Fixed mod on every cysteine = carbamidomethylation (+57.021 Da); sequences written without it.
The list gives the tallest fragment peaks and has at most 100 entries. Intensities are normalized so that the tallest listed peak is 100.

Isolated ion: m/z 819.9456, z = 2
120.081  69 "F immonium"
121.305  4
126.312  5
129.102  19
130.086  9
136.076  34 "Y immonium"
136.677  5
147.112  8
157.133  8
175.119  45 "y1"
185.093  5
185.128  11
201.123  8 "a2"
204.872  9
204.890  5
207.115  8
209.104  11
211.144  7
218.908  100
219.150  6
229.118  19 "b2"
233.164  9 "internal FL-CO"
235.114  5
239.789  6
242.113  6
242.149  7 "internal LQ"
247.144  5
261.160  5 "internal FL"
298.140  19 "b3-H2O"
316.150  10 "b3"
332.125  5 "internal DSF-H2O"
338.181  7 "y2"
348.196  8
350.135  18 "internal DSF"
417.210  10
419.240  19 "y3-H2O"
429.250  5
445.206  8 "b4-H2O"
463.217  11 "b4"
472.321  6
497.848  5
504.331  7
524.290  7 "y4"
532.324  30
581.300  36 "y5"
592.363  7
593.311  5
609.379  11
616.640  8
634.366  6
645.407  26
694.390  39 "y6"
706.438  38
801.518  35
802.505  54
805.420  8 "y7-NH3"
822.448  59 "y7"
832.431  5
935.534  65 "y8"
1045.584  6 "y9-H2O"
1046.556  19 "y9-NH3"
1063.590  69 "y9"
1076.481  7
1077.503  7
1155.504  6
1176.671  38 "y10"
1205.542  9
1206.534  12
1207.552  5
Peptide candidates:
1. LDSFLQLQLGSVYR (99%)
Modified residues: none
Calculated monoisotopic mass: 1637.8777 Da
Backbone bonds with an ion: 11 of 13
Observed mass: 1637.877 Da

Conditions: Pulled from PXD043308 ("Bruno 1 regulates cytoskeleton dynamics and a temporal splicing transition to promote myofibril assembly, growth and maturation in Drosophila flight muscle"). Organism(s): Drosophila melanogaster. Experimental condition: material: flight muscle. Protein digestion was performed with trypsin. Peptides were fragmented with HCD and the spectra were recorded on Q Exactive HF.